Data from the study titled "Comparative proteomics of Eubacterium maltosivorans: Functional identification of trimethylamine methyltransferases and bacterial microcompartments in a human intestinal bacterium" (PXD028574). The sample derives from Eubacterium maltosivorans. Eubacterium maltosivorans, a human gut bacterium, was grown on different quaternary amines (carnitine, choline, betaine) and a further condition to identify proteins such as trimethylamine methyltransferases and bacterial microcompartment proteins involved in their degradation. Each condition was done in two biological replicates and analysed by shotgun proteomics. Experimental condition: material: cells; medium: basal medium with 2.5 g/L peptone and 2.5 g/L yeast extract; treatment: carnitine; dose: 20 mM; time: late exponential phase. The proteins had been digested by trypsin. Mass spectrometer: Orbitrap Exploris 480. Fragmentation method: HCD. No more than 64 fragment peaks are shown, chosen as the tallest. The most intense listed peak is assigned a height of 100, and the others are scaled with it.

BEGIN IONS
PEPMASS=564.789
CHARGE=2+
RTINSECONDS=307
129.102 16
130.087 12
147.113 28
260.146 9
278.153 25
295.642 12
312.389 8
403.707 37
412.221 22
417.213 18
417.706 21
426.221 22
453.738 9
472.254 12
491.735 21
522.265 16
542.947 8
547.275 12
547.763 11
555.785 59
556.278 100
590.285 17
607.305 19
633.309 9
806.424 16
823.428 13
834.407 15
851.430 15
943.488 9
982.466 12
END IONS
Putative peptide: QGHRQPFMK
Match probability: 98%
PTMs: none
Chemical formula: C49H77N17O12S
Bonds covered: 5 of 8
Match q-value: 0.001
Source protein: Large ribosomal subunit protein bL21 (rplU, A0A4P9C3V0)
Protein's organism: Eubacterium maltosivorans
Residues the ladder does not order: Q1-G2, R4-Q5, P6-F7
Fragment ions: 129.102 -> y1-H2O, 130.087 -> y1-NH3, 147.113 -> y1, 278.153 -> y2, 295.642 -> b5-NH3(2+), 417.213 -> b7-H2O(2+), 417.706 -> b7-NH3(2+), 426.221 -> b7(2+), 472.254 -> y7(2+), 491.735 -> b8(2+), 522.265 -> y4, 555.785 -> p-H2O(2+), 556.278 -> p-NH3(2+), 590.285 -> b5-NH3, 607.305 -> b5, 633.309 -> y5-NH3, 806.424 -> y6, 823.428 -> a7, 834.407 -> b7-NH3, 851.430 -> b7, 943.488 -> y7, 982.466 -> b8